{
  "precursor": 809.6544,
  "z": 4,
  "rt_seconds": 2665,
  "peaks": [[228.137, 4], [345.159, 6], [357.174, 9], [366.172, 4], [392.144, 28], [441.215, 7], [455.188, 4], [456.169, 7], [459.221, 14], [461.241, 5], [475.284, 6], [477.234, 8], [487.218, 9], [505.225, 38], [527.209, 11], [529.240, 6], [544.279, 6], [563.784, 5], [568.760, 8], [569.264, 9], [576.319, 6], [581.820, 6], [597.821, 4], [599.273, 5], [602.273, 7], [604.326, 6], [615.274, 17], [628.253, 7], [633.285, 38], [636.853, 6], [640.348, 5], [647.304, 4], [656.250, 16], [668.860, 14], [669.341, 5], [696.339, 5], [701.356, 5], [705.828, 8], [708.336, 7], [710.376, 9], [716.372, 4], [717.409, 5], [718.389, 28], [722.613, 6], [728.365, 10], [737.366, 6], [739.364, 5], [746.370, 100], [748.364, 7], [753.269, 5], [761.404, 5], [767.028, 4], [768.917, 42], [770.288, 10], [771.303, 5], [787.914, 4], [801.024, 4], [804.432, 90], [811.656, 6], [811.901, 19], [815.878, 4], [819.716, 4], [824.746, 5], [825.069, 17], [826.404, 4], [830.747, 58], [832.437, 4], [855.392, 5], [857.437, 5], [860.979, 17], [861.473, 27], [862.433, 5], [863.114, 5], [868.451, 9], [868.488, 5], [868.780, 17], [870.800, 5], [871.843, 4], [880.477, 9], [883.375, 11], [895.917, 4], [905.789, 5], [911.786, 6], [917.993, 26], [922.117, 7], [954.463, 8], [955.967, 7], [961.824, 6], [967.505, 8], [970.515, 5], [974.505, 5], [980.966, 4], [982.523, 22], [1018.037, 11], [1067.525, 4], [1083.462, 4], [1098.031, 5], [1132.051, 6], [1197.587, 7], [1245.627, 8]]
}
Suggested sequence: EFDIQIPDDQAENIATVGQAISYIEEAKK
Probability correct: 0.99
Modifications: none
Chemical formula: C142H223N35O51
Error: -1.5 ppm
Matched intensity: 63%
Cleavages seen: 19 of 28
Observed mass: 3234.588 Da
Peak annotations: 475.284 -> y4, 604.326 -> y5, 717.409 -> y6, 880.477 -> y7, 967.505 -> y8, 576.319 -> y10++, 640.348 -> y11++, 668.860 -> y12++, 718.389 -> y13++, 768.917 -> y14++, 804.432 -> y15++, 860.979 -> y16++, 917.993 -> y17++, 982.523 -> y18++, 1018.037 -> y19++, 1245.627 -> y23++, 830.747 -> y23+++, 868.451 -> y24+++, 392.144 -> b3, 505.225 -> b4, 633.285 -> b5, 746.370 -> b6, 487.218 -> b4-H2O, 615.274 -> b5-H2O, 728.365 -> b6-H2O, 826.404 -> b7-NH3, 477.234 -> a4, 357.174 -> int. DIQ, 456.169 -> int. PDDQ, 527.209 -> int. PDDQA, 656.250 -> int. PDDQAE, 861.473 -> y16++ isotope, 868.780 -> y24+++ isotope

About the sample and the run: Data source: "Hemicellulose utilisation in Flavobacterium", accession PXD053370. Derived from Flavobacterium sp. F52. The digesting enzyme was trypsin. Recorded on Orbitrap Fusion.